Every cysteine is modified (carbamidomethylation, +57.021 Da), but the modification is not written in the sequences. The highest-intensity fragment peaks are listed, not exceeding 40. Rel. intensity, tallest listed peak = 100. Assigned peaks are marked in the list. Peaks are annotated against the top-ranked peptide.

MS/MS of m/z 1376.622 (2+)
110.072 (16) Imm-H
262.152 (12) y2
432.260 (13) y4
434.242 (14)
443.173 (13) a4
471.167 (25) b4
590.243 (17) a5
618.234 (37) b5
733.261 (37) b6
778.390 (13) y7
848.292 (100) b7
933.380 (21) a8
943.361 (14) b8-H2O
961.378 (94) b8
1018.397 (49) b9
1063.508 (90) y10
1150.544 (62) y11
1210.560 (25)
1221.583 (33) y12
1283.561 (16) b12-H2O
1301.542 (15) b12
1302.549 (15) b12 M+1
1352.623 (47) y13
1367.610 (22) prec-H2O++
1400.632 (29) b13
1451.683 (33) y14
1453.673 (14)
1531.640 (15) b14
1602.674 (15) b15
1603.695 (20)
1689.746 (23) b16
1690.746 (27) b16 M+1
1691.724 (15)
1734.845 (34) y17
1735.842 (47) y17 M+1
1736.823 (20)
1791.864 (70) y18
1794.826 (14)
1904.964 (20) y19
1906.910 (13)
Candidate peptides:
  SMDHFDDIGPSVVMASPGMMQSGLSR: 0.99
PTMs: none | Elemental formula: C114H182N32O39S4 | Calculated mass: 2751.2125 Da | Backbone bonds with an ion: 14 of 25 | Organism: Homo sapiens

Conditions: Sample origin: Homo sapiens. Protein digestion was performed with trypsin. These are HCD spectra.